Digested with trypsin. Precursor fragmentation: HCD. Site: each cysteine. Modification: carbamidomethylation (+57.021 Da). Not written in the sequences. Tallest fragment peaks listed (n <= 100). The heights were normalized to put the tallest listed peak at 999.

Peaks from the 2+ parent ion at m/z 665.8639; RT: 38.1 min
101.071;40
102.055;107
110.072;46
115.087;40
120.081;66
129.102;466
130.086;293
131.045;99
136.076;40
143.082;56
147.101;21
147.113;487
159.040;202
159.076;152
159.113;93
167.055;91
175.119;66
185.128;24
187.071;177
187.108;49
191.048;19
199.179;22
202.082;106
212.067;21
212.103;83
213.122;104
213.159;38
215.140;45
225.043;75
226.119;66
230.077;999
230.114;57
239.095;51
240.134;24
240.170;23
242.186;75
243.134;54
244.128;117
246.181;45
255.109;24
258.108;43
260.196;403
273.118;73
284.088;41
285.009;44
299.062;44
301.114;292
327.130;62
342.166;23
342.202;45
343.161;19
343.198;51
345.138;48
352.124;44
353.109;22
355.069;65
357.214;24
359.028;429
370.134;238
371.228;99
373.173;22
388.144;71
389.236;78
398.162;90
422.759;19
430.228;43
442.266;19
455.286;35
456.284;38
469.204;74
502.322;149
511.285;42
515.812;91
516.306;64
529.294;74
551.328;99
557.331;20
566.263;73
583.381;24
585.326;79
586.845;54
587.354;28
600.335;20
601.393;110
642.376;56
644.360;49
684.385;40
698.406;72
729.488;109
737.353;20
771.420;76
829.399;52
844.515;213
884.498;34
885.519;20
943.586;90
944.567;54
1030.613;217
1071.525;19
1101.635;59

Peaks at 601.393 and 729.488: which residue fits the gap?
A gap of 128.095 fits lysine (K), residue mass 128.095.

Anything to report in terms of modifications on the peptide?
Yes. To report: carbamylation on the N-terminus.

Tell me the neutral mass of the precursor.
1329.713 Da; that is (m/z − 1.00728) times 2.

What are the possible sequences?
1. (carb)-DAASVDKVLELK	very high, 99%

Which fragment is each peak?
230.077 → b2
147.113 → y1
129.102 → y1-H2O
260.196 → y2
130.086 → y1-NH3
301.114 → b3
370.134 → b4-H2O
1030.613 → y9
844.515 → y7
159.040 → b1
159.076 → int(AS)
502.322 → y4
244.128 → int(DK)
601.393 → y5
729.488 → y6
102.055 → immonium E
202.082 → a2
131.045 → a1
371.228 → y3-H2O
551.328 → y10^2
159.113 → int(SV-CO)
515.812 → y9^2
943.586 → y8
212.103 → int(AAS-H2O)
389.236 → y3
242.186 → y2-H2O
469.204 → b5-H2O
273.118 → a3
388.144 → b4
1101.635 → y10
230.114 → int(AAS)
143.082 → int(AA)
243.134 → int(LE)
586.845 → y11^2
829.399 → b8
343.198 → int(VDK)
187.108 → int(SV)
215.140 → int(LE-CO)
342.202 → int(VLE)
430.228 → int(SVDK)
115.087 → int(AA-CO)
213.159 → int(VL)
456.284 → int(DKVL)
455.286 → int(VLEL)
583.381 → y5-H2O
373.173 → int(ASVD)
212.067 → b2-H2O
442.266 → int(VDKV)
1071.525 → b10
422.759 → y7^2